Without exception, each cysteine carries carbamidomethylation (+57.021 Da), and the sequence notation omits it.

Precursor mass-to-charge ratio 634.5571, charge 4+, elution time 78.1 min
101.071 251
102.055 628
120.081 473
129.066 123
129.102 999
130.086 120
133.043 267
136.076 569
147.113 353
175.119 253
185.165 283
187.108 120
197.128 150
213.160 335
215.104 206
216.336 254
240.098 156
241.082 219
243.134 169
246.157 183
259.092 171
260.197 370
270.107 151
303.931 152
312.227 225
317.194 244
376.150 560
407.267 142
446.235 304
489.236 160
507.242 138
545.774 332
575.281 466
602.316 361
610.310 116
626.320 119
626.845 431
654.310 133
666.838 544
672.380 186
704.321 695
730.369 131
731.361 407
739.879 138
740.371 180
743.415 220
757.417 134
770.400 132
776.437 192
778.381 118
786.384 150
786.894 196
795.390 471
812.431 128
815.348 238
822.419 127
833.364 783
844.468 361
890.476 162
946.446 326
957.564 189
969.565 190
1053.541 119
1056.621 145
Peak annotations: [(175.119, "y1"), (246.157, "y2"), (317.194, "y3"), (446.235, "y4"), (575.281, "y5"), (704.321, "y6"), (833.364, "y7"), (946.446, "y8"), (129.102, "b2++"), (130.086, "b3+++"), (545.774, "b9++"), (602.316, "b10++"), (666.838, "b11++"), (731.361, "b12++"), (795.390, "b13++"), (654.310, "b16+++"), (815.348, "y7-H2O"), (786.384, "b13-H2O++"), (241.082, "internal EE-H2O"), (243.134, "internal LE"), (259.092, "internal EE"), (489.236, "internal M[Oxidation]LDL"), (101.071, "immonium Q"), (102.055, "immonium E")]
Proposed sequence: KKMAQQM[Oxidation]LDLEEQLEEEEAAR, probability 0.60; or KKM[Oxidation]AQQMLDLEEQLEEEEAAR, probability 0.40
Same sequence; the site is what is uncertain.
Source protein: Myosin-11 (Myh11, O08638); Organism: Mus musculus; Measured neutral mass: 2534.199 Da

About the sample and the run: The origin of the sample is Mus musculus. Conditions of this sample: genotype: wild type; health: healthy. Protease for the digest: trypsin. Run on Q Exactive HF-X, fragmented with HCD.